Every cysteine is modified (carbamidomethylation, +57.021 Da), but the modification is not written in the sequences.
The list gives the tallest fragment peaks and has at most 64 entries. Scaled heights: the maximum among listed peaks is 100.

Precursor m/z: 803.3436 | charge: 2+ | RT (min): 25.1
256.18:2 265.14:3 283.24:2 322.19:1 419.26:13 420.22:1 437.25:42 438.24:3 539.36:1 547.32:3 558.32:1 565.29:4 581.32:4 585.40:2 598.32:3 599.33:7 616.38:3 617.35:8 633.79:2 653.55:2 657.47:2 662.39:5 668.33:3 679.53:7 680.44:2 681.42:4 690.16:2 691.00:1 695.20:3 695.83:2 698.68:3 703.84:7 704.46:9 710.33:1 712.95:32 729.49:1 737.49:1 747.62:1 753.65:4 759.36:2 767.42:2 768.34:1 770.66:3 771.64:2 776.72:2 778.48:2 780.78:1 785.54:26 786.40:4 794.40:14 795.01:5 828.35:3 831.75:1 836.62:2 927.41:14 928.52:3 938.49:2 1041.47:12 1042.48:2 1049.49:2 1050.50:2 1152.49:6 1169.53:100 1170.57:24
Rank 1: LCQHECVNQPGTY, secure
Modifications: only the fixed ones
Formula: C66H100N20O23S2
Cleavages seen: 6 of 12
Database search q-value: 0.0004
From protein: Fibulin-5 (FBLN5, Q9UBX5)
Position in protein: 257-269
Neutral mass: 1604.673 Da
Order not shown by the fragments: L1-E5, P10-T12
Assigned peaks:
256.18 2 unassigned
265.14 3 y2-H2O
283.24 2 unassigned
322.19 1 unassigned
419.26 13 y4-H2O
420.22 1 y4-H2O M+1
437.25 42 y4
438.24 3 y4 M+1
539.36 1 unassigned
547.32 3 y5-H2O
558.32 1 unassigned
565.29 4 y5
581.32 4 unassigned
585.40 2 unassigned
598.32 3 unassigned
599.33 7 unassigned
616.38 3 unassigned
617.35 8 unassigned
633.79 2 unassigned
653.55 2 unassigned
657.47 2 unassigned
662.39 5 unassigned
668.33 3 b5
679.53 7 unassigned
680.44 2 unassigned
681.42 4 unassigned
690.16 2 unassigned
691.00 1 unassigned
695.20 3 unassigned
695.83 2 unassigned
698.68 3 unassigned
703.84 7 unassigned
704.46 9 unassigned
710.33 1 unassigned
712.95 32 b12^2
729.49 1 unassigned
737.49 1 unassigned
747.62 1 unassigned
753.65 4 unassigned
759.36 2 unassigned
767.42 2 unassigned
768.34 1 unassigned
770.66 3 unassigned
771.64 2 unassigned
776.72 2 unassigned
778.48 2 unassigned
780.78 1 unassigned
785.54 26 unassigned
786.40 4 unassigned
794.40 14 parent-H2O^2
795.01 5 unassigned
828.35 3 b6
831.75 1 unassigned
836.62 2 unassigned
927.41 14 b7
928.52 3 b7 M+1
938.49 2 unassigned
1041.47 12 b8
1042.48 2 b8 M+1
1049.49 2 y9-H2O
1050.50 2 unassigned
1152.49 6 b9-NH3
1169.53 100 b9
1170.57 24 b9 M+1

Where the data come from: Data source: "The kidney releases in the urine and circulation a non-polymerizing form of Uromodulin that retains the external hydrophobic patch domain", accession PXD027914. Organism: Homo sapiens. Sample details: method: Orbitrap Fusion Lumos, chymotrypsin digest, CID. Proteolysis was carried out with chymotrypsin. Precursors were fragmented using CID. Fragment m/z values are accurate only to about 0.5.